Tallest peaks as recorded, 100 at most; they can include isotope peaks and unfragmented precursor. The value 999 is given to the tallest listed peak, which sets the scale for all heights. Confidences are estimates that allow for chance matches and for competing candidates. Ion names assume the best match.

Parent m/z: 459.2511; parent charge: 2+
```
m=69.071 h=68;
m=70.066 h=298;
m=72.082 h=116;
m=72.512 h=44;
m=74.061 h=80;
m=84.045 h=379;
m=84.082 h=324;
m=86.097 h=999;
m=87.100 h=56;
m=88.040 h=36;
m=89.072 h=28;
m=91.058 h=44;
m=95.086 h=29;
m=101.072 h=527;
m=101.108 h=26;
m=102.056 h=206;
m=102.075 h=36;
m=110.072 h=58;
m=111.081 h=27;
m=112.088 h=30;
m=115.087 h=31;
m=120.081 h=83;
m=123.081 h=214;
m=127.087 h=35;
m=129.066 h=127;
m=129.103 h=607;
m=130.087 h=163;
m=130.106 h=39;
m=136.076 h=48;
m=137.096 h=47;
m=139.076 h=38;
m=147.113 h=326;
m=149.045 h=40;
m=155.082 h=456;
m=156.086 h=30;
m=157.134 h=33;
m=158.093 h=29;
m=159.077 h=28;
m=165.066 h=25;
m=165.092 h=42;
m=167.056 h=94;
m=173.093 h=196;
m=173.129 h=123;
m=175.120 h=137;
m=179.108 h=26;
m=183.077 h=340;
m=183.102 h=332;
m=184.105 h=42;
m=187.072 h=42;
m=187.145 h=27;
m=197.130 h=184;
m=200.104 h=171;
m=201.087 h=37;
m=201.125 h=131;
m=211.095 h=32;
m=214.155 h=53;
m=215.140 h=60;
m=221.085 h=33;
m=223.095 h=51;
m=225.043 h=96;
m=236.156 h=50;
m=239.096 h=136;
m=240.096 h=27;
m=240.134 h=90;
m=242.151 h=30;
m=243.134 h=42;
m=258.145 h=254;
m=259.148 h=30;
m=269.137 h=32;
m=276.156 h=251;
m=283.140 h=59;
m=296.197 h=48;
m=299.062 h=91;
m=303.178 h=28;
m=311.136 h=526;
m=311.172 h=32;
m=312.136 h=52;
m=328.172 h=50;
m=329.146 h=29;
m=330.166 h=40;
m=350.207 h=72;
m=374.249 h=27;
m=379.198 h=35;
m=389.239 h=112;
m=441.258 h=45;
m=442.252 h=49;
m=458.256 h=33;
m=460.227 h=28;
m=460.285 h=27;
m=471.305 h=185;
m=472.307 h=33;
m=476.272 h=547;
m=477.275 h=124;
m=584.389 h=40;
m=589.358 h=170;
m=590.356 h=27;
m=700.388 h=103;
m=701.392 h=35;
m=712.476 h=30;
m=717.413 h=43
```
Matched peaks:
147.113  y1
276.156  y2
389.239  y3
476.272  y4
589.358  y5
717.413  y6
201.087  b2
329.146  b3
129.103  y1-H2O
130.087  y1-NH3
258.145  y2-H2O
700.388  y6-NH3
350.207  y6-H2O++
183.077  b2-H2O
311.136  b3-H2O
102.056  a1
173.093  a2
330.166  internal-SLE
84.045  immonium E-H2O
84.082  immonium K-NH3
86.097  immonium L/I
101.072  immonium Q
101.108  immonium K
87.100  immonium L/I M+1
102.075  immonium Q M+1
130.106  y1-H2O M+1
259.148  y2-H2O M+1
312.136  b3-H2O M+1
477.275  y4 M+1
590.356  y5 M+1
701.392  y6-NH3 M+1
ID: EAQISLEK
ID confidence: near certain
Also possible: none found
Calculated mass: 916.4866 Da; Organism: Nitrospira moscoviensis; Neutral mass: 916.488 Da

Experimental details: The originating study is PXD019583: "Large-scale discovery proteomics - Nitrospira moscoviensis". The analysed material came from Nitrospira moscoviensis. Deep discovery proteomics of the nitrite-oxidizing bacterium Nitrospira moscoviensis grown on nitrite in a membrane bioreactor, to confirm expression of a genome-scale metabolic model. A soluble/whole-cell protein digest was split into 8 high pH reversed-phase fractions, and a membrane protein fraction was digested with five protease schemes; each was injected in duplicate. Peptides were produced with trypsin as the protease. Spectrometer: Q Exactive.